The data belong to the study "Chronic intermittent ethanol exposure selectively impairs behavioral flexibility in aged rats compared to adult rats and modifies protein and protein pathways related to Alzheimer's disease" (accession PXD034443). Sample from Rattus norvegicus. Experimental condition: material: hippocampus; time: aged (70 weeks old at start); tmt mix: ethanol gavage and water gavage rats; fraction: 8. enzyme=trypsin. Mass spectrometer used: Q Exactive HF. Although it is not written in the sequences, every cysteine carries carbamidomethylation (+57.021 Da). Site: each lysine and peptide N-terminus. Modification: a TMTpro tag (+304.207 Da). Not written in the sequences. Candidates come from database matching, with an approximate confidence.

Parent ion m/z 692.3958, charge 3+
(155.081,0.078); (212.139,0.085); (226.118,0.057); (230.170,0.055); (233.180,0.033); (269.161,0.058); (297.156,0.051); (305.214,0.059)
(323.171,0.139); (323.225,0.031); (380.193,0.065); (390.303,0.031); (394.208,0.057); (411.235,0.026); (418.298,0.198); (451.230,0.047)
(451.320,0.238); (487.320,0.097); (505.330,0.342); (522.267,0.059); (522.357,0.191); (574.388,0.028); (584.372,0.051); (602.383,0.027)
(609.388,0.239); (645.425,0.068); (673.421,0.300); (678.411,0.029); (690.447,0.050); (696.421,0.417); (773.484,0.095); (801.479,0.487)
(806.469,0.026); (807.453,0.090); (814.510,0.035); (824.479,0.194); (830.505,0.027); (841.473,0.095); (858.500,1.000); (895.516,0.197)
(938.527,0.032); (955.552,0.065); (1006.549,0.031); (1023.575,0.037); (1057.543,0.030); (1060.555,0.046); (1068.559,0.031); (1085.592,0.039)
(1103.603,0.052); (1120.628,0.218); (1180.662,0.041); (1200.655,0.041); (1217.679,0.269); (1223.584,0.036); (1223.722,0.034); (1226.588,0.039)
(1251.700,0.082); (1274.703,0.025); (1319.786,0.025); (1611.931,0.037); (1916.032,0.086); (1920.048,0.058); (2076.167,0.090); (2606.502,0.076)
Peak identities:
internal GP	155.081
internal PQ	226.118
internal PAQ	297.156
intact tag	305.214
internal PPQ	323.171
internal QGPP	380.193
a1	390.303
internal PPQA	394.208
b1	418.298
internal PAQGP	451.230
y1	451.320
b2-H2O	487.320
b2	505.330
internal PPQAQ	522.267
y2	522.357
a3	574.388
b3-H2O	584.372
b3	602.383
y3	609.388
a4	645.425
b4	673.421
y4-H2O	678.411
y4	696.421
a5	773.484
b5	801.479
y5-H2O	806.469
y5-NH3	807.453
y5	824.479
a6	830.505
b6-NH3	841.473
b6	858.500
y6	895.516
b7-NH3	938.527
b7	955.552
y7-NH3	1006.549
y7	1023.575
y8-NH3	1103.603
y8	1120.628
b9	1180.662
y9-NH3	1200.655
y9	1217.679
b10	1251.700
y10	1274.703
Hits:
#1 LSPAQGPPQAQSSAK: 99%
Elemental formula: C78[13C]14H153N21[15N]4O28; Calculated mass: 2074.1668 Da; Mass error: -0.6 ppm; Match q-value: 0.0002; Order not shown by the fragments: none